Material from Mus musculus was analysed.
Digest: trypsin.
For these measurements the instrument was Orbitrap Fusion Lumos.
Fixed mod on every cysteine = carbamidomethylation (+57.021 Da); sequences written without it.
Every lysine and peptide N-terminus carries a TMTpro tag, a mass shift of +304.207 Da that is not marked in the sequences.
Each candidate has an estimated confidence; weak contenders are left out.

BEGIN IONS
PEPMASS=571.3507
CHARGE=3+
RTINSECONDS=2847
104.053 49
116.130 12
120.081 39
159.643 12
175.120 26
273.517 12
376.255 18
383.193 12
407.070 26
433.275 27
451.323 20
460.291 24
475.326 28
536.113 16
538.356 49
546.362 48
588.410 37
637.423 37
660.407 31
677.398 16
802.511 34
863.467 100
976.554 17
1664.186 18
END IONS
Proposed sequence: QLMADLVVSK
Confidence in the match: 0.99
Other candidates: none found
Formula: C64[13C]14H136N14[15N]4O21S
Intensity explained: 51%
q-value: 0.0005
Protein: Synapsin-3 (Syn3, Q8JZP2)
Position in protein: 382-391
Organism: Mus musculus
Neutral mass: 1711.030 Da
Order not fixed by the main ion series: A4-D5
Peak labels:
451.323 y1
538.356 y2
637.423 y3
433.275 b1
546.362 b2
677.398 b3
863.467 b5
976.554 b6
104.053 imm. M